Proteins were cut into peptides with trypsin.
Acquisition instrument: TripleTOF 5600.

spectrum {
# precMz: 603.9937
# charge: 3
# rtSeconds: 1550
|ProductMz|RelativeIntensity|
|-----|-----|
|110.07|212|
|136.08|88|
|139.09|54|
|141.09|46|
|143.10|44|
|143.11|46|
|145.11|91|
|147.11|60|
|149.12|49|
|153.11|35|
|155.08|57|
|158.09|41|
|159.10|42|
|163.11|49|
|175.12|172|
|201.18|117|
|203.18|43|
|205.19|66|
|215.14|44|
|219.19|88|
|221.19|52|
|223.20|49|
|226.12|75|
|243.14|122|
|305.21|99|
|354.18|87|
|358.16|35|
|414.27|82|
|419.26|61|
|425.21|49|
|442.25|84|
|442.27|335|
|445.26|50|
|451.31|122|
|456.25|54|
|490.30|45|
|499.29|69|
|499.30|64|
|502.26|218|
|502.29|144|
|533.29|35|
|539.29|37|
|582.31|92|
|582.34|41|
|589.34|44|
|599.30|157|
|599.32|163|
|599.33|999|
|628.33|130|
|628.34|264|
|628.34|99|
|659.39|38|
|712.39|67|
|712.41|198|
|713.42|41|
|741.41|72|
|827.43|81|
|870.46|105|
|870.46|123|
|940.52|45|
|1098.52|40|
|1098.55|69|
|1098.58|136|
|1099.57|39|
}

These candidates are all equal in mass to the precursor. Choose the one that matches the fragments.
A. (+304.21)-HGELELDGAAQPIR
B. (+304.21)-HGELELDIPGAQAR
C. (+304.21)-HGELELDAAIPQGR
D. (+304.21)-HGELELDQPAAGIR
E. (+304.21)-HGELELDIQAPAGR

The answer is B.

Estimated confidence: firm, 99%
Peak annotations: 110.07: Imm-H, 158.09: y1-NH3, 175.12: y1, 226.12: PGA internal, 305.21: whole tag, 354.18: PGAQ internal, 358.16: ELD internal, 414.27: a1, 425.21: PGAQA internal, 442.27: b1, 445.26: y4, 499.30: b2, 502.26: y5, 582.31: y6-NH3, 599.32: y6, 628.34: b3, 712.41: y7, 713.42: a4, 741.41: b4, 827.43: y8, 870.46: b5, 940.52: y9, 1098.58: b7